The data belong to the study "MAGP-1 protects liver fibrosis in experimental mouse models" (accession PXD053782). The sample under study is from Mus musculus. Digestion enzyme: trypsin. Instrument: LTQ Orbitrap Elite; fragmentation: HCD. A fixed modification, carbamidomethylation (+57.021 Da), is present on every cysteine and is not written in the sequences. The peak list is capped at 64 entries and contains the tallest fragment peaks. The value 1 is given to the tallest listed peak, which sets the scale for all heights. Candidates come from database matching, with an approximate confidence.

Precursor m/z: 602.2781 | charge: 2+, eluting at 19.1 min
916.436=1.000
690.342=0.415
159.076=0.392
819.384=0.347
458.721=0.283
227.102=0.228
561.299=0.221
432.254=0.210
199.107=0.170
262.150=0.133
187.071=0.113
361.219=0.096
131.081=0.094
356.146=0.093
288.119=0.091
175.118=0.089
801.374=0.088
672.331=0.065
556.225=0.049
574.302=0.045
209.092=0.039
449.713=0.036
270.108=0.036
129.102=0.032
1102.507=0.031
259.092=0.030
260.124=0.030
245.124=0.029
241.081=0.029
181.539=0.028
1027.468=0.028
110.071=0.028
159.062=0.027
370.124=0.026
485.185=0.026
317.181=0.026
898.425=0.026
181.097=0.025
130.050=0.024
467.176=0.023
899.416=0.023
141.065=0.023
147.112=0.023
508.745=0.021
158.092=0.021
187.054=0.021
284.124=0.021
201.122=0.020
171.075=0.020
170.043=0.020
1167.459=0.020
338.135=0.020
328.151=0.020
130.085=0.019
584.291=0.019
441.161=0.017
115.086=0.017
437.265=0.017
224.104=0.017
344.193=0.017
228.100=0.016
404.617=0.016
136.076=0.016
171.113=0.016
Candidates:
  TGEPEQ[+0.9840]EAVSR: firm, 99%
Chemical formula: C48H78N14O22
Error: +0.1 ppm
Share of listed intensity explained: 89%
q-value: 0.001
Protein match: Drebrin-like protein (Dbnl, Q62418)
Residues: 240-250
Organism: Mus musculus
Measured neutral mass: 1202.542 Da
Order taken from the database: none
Peak identities: 916.436 y8; 690.342 y6; 159.076 b2; 819.384 y7; 458.721 y8^2+; 227.102 int EP; 561.299 y5; 432.254 y4; 199.107 int EP-CO; 262.150 y2; 187.071 int GE; 361.219 y3; 131.081 a2; 356.146 int EPE; 288.119 b3; 175.118 y1; 801.374 y7-H2O; 672.331 y6-H2O; 556.225 int PEQ[+0.9840]EA; 209.092 int EP-H2O; 449.713 y8-H2O^2+; 270.108 b3-H2O; 1102.507 y10; 259.092 int EQ[+0.9840]; 260.124 a3; 245.124 y2-NH3; 241.081 int EQ[+0.9840]-H2O; 1027.468 y9-H2O; 485.185 int EPEQ[+0.9840]; 898.425 y8-H2O; 899.416 y8-NH3; 141.065 b2-H2O; 158.092 y1-NH3; 284.124 int GEP; 338.135 int EPE-H2O; 344.193 y3-NH3; 171.113 int AV